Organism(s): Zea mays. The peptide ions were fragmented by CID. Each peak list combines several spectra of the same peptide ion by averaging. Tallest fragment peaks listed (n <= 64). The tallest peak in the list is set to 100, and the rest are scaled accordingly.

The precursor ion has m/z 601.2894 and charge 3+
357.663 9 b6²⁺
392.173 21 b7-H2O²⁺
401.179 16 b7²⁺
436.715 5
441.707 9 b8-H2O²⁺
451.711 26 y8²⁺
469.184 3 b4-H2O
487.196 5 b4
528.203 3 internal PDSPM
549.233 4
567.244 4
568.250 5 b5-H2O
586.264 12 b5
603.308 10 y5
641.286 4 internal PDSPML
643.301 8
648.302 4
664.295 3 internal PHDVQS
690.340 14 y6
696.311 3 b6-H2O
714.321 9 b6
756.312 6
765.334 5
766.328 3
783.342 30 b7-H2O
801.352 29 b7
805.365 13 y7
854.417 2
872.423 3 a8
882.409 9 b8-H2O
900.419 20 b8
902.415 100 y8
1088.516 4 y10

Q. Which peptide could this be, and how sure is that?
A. HPHDVQSVPDSPMLDK (confident)

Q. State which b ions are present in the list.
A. b4, b5, b6, b7 and b8.

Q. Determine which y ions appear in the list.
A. y5, y6, y7, y8 and y10.